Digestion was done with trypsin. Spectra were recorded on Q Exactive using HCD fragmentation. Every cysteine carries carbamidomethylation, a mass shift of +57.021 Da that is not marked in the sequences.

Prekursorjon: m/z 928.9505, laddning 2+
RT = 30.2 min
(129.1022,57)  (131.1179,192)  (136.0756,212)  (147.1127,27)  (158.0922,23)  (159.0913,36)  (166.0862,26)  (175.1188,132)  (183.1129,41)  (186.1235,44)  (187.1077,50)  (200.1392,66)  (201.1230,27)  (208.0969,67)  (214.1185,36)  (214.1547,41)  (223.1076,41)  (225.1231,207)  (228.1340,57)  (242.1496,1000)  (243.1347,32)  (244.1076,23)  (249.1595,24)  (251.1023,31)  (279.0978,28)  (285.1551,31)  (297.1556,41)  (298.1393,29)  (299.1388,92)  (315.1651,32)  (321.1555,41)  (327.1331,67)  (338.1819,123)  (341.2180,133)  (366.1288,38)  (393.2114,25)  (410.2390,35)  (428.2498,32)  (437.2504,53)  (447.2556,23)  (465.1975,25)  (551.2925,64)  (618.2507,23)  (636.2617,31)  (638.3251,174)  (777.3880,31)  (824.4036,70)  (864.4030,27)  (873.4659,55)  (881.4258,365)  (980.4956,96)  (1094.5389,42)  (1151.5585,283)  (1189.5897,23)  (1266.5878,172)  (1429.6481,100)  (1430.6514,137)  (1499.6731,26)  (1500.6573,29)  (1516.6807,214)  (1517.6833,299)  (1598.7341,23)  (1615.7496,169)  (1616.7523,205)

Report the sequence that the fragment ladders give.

Precursor: m/z 928.9505; charge: 2+; neutral mass: 1855.886 Da.

y series, reading in from the C-terminus, initial value water plus a proton (19.018):
y1 175.1188: +156.1010 = R
y2 338.1819: +163.0631 = Y
y3 437.2504: +99.0685 = V
y4 551.2925: +114.0421 = N
y5 638.3251: +87.0326 = S
y6 824.4036: +186.0785 = W
y7 881.4258: +57.0222 = G
y8 980.4956: +99.0698 = V
y9 1094.5389: +114.0433 = N
y10 1151.5585: +57.0196 = G
y11 1266.5878: +115.0293 = D
y12 1429.6481: +163.0603 = Y
y13 1516.6807: +87.0326 = S
y14 1615.7496: +99.0689 = V
From the last y ion to the whole peptide (MH+): 241.14 = maybe L/I + Q; order not shown

The b series goes from the N-terminus, and its starting value is a proton (1.007):
b2 242.1496: +241.1423 = maybe L/I + Q; order not shown
b3 341.2180: +99.0684 = V
b4 428.2498: +87.0318 = S

Sequence with mass gaps: [241.1423]VSYDGNVGWSNVYR.

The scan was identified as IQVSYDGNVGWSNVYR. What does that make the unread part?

241.1423 Da is IQ, whose residues add up to 241.143.
Peptide mass: 1855.885 Da (calculated).

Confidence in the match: very high, 99%
Peak assignments: 242.1496: b(2); 881.4258: y(7); 1517.6833: y(13) iso1; 1151.5585: y(10); 1516.6807: y(13); 136.0756: imm Y; 225.1231: b(2)-NH3; 1616.7523: y(14) iso1; 638.3251: y(5); 1266.5878: y(11); 1615.7496: y(14); 1430.6514: y(12) iso1; 341.2180: b(3); 175.1188: y(1); 338.1819: y(2); 1429.6481: y(12); 980.4956: y(8); 824.4036: y(6); 200.1392: int QV-CO; 551.2925: y(4); 228.1340: int QV; 437.2504: y(3); 187.1077: int VS; 186.1235: int NV-CO; 1094.5389: y(9); 297.1556: int QVS-H2O; 214.1547: a(2); 321.1555: y(2)-NH3; 223.1076: int SY-CO; 366.1288: int SYD; 214.1185: int NV; 159.0913: imm W; 410.2390: b(4)-H2O; 428.2498: b(4); 315.1651: int QVS; 251.1023: int SY; 279.0978: int YD; 864.4030: y(7)-NH3; 465.1975: int VSYD; 244.1076: int GW; 158.0922: y(1)-NH3; 1598.7341: y(14)-NH3